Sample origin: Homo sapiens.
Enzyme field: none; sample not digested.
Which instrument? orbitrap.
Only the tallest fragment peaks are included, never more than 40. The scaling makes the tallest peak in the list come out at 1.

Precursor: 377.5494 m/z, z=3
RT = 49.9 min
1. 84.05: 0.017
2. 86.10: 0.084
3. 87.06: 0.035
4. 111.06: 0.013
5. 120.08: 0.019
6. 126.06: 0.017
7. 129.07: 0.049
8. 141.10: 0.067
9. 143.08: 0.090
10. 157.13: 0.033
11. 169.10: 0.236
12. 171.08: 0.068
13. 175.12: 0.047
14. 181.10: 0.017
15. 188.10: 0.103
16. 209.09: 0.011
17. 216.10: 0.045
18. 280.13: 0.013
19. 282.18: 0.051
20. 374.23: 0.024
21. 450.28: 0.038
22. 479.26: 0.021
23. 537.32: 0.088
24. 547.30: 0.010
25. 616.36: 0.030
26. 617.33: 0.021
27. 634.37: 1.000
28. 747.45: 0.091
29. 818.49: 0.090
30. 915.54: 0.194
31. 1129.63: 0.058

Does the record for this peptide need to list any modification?
Modifications to report: none.

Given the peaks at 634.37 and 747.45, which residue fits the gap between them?
Gap: 113.08 | Match: leucine or isoleucine (L/I) | Residue mass: 113.08

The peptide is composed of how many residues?
Its length is 10 residues.

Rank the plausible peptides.
1) NTPAIPSFKR (99%)

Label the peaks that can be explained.
| m/z | ion |
|---|---|
| 86.10 | imm L/I |
| 87.06 | a1 |
| 120.08 | imm F |
| 141.10 | int(PA-CO) |
| 169.10 | int(PA) |
| 175.12 | y1 |
| 188.10 | a2 |
| 216.10 | b2 |
| 282.18 | int(PAI) |
| 374.23 | y6(2+) |
| 450.28 | y3 |
| 479.26 | b5-H2O |
| 537.32 | y4 |
| 616.36 | y5-H2O |
| 634.37 | y5 |
| 747.45 | y6 |
| 818.49 | y7 |
| 915.54 | y8 |

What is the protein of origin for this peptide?
Alpha-methylacyl-CoA racemase (AMACR, Q9UHK6), residues 333 to 342.

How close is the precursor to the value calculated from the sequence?
The computed m/z is 377.5487; the error is therefore +1.7 ppm.

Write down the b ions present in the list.
b2.